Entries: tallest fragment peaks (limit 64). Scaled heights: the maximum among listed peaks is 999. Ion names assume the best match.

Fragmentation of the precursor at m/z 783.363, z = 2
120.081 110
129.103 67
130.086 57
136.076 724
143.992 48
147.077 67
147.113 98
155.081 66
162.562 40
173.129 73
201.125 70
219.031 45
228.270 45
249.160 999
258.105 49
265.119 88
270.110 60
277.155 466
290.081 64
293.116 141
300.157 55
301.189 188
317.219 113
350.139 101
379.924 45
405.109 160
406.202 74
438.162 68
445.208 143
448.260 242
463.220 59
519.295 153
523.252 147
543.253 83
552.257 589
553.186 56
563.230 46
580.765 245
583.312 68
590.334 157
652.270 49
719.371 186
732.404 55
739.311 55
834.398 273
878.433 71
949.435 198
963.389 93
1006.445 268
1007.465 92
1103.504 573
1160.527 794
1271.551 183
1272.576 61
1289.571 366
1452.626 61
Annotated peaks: 147.113 is y1 +K | 317.219 is y3 +GI | 448.260 is y4 +M | 519.295 is y5 +A | 590.334 is y6 +A | 719.371 is y7 +E | 834.398 is y8 +D | 949.435 is y9 +D | 1006.445 is y10 +G | 1103.504 is y11 +P | 552.257 is y11++ | 1160.527 is y12 +G | 580.765 is y12++ | 1289.571 is y13 +E | 1452.626 is y14 +Y | 277.155 is b2 +LY | 406.202 is b3 +E | 463.220 is b4 +G | 129.103 is y1-H2O | 130.086 is y1-NH3 | 543.253 is y11-H2O++ | 1271.551 is y13-H2O | 445.208 is b4-H2O | 249.160 is a2 | 155.081 is int GP | 265.119 is int YE-CO | 270.110 is int PGD | 293.116 is int YE | 136.076 is immonium Y
Best match: LYEGPGDDEAAMGIK, probability 0.99
Molecular formula: C67H104N16O25S; Calculated monoisotopic mass: 1564.7079 Da; Matched intensity: 79%; Cleavages seen: 13 of 14; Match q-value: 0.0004; Order not fixed by the main ion series: G13-I14

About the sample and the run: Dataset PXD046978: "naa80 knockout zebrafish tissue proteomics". Origin (species): Danio rerio. The sample: material: gut; genotype: wild type. Proteolytic enzyme: trypsin. Spectra were acquired by HCD fragmentation; the instrument was Orbitrap Exploris 480.